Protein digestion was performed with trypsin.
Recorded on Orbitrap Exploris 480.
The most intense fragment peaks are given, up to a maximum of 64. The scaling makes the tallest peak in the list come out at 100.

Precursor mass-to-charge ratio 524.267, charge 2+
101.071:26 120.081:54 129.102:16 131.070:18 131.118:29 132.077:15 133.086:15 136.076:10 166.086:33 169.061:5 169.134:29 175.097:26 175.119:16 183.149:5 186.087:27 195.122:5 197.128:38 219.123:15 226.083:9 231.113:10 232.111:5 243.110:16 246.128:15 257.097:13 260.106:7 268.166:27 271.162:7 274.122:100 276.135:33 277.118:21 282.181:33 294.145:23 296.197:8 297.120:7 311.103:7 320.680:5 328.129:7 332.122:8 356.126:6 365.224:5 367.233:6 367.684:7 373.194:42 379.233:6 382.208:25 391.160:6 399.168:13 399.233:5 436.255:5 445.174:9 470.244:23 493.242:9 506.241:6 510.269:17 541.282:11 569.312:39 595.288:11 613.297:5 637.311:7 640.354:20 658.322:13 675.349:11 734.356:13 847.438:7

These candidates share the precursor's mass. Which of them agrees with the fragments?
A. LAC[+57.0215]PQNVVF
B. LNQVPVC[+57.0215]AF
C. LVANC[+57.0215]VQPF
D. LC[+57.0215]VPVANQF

Chosen: D (LC[+57.0215]VPVANQF). Counting the matched b and y ions gives 1 for A, 1 for B, 1 for C and 8 for D.

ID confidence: secure
Peak identities: 101.071 is Imm-Q | 120.081 is Imm-F | 166.086 is y1 | 246.128 is a2 | 268.166 is int PVA | 274.122 is b2 | 276.135 is y2-H2O | 277.118 is y2-NH3 | 294.145 is y2 | 296.197 is int VPV | 367.233 is int VPVA | 373.194 is b3 | 382.208 is int PVAN | 391.160 is y3-NH3 | 470.244 is b4 | 510.269 is int PVANQ | 569.312 is b5 | 640.354 is b6 | 658.322 is y6-NH3 | 675.349 is y6